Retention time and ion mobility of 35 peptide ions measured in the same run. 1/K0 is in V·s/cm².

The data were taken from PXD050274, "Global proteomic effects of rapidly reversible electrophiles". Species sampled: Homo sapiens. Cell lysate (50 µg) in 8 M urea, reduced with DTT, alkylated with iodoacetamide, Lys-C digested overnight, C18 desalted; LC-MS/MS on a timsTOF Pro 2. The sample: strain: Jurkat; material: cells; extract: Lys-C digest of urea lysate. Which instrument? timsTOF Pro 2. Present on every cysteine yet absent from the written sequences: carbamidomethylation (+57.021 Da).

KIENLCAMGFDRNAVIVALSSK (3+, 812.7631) RT 38.6 min; 1/K0 = 0.967
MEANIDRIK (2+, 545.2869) RT 20.8 min; 1/K0 = 0.876
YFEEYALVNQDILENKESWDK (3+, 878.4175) RT 40.5 min; 1/K0 = 0.966
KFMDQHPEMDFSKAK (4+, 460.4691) RT 23.9 min; 1/K0 = 0.782
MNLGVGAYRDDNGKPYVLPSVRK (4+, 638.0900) RT 29.2 min; 1/K0 = 0.895
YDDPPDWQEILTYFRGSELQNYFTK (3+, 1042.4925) RT 52.8 min; 1/K0 = 1.027
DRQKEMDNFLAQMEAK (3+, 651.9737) RT 33.6 min; 1/K0 = 0.821
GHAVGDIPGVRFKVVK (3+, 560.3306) RT 26.1 min; 1/K0 = 0.821
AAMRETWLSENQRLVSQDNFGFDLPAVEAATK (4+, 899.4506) RT 42.1 min; 1/K0 = 1.036
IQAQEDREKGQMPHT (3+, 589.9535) RT 16.2 min; 1/K0 = 0.844
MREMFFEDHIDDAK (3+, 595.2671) RT 29.5 min; 1/K0 = 0.853
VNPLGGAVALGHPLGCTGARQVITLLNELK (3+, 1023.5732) RT 46.8 min; 1/K0 = 1.152
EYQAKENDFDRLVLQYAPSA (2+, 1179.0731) RT 39.8 min; 1/K0 = 1.235
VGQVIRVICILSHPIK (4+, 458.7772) RT 37.6 min; 1/K0 = 0.764
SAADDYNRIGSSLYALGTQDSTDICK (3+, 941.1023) RT 37.4 min; 1/K0 = 1.060
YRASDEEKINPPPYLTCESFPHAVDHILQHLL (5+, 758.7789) RT 45.6 min; 1/K0 = 0.999
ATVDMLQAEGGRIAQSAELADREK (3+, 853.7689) RT 33.8 min; 1/K0 = 1.079
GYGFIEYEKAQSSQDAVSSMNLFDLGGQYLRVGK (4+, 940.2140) RT 45.3 min; 1/K0 = 1.124
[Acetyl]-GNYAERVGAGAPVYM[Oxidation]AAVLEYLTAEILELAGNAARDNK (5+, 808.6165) RT 54.6 min; 1/K0 = 1.061
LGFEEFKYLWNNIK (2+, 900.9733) RT 46.0 min; 1/K0 = 1.153
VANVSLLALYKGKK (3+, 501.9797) RT 29.6 min; 1/K0 = 0.771
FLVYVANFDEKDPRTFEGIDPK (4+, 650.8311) RT 38.3 min; 1/K0 = 0.920
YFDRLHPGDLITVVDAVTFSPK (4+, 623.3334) RT 45.6 min; 1/K0 = 0.912
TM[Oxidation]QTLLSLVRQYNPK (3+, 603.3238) RT 36.8 min; 1/K0 = 0.890
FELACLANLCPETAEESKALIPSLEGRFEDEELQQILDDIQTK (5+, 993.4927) RT 53.7 min; 1/K0 = 1.137
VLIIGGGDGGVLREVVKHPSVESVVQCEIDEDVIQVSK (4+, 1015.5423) RT 43.5 min; 1/K0 = 0.973
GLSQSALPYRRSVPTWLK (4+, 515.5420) RT 31.4 min; 1/K0 = 0.818
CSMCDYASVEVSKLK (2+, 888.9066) RT 31.0 min; 1/K0 = 1.105
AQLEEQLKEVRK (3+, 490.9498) RT 21.4 min; 1/K0 = 0.756
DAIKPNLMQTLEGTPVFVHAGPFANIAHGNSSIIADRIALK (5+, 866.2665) RT 44.5 min; 1/K0 = 1.087
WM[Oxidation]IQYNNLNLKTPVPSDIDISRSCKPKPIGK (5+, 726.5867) RT 34.2 min; 1/K0 = 0.984
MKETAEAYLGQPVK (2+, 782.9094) RT 24.9 min; 1/K0 = 1.018
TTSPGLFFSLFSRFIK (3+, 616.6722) RT 53.7 min; 1/K0 = 0.902
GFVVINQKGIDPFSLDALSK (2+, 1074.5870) RT 43.0 min; 1/K0 = 1.248
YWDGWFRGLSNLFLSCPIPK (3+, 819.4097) RT 53.5 min; 1/K0 = 0.924